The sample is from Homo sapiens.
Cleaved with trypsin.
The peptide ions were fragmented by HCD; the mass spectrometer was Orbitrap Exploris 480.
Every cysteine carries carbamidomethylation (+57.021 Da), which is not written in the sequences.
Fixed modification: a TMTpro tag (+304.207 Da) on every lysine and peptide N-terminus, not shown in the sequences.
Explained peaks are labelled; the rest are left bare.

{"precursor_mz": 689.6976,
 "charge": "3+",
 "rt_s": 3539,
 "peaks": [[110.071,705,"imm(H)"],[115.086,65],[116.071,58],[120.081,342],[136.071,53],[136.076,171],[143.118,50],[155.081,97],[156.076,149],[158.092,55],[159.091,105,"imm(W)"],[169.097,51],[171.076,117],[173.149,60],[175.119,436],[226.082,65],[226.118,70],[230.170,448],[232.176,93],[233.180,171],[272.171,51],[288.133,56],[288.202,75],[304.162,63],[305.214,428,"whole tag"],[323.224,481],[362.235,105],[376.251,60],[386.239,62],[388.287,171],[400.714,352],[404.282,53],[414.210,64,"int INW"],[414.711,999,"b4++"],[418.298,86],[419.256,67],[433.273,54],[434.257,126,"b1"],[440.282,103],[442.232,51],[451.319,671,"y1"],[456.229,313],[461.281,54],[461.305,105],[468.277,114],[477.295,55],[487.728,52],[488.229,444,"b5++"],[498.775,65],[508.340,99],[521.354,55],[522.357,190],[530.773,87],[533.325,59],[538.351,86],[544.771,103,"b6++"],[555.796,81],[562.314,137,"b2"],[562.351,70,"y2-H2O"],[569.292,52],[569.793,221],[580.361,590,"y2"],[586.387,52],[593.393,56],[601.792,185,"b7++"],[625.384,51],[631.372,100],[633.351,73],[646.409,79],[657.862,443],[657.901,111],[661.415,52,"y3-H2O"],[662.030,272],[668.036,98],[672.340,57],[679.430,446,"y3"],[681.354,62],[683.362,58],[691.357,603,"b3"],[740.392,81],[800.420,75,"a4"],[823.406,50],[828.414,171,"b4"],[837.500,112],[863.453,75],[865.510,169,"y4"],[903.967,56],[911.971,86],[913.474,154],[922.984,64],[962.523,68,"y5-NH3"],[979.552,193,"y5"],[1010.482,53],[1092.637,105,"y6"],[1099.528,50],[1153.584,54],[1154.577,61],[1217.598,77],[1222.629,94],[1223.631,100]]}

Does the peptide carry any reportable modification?
Yes, specifically oxidation on M5.

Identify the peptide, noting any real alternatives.
EQEHM[+15.9949]INWVEK (99%)

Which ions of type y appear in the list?
y1, y2, y3, y4, y5 and y6.